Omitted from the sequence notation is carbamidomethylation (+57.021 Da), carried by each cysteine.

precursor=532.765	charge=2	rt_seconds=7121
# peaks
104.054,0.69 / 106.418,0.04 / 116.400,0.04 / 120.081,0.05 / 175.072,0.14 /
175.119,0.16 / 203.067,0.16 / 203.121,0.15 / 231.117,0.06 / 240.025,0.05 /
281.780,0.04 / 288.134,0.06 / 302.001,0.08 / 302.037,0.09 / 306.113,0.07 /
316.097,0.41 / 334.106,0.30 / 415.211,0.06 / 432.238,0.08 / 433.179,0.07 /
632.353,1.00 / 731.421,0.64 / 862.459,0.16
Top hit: DSMVVTWAR
P(correct): 99%
Mods: none; Formula: C46H73N13O14S; Theoretical neutral mass: 1063.5121 Da; Protein: Titin (TTN, Q8WZ42); Residues: 25843-25851; Neutral mass: 1063.515 Da; Order taken from the database: D1-S2, V5-T6, W7-A8
Assignments: 104.054 = immonium M | 175.072 = a2 | 175.119 = y1 | 203.067 = b2 | 203.121 = internal-MV-28 | 231.117 = internal-MV | 288.134 = internal-TW | 306.113 = a3 | 316.097 = b3-18 | 334.106 = b3 | 415.211 = y3-17 | 432.238 = y3 | 433.179 = b4 | 632.353 = y5 | 731.421 = y6 | 862.459 = y7

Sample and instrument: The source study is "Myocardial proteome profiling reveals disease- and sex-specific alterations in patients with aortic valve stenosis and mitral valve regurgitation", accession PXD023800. Sample organism: Homo sapiens. Recorded for this sample: run type: pooled QC; method: Q Exactive HF-X, label-free data-dependent acquisition, unfractionated. Digestion: trypsin. The peptide ions were fragmented by HCD.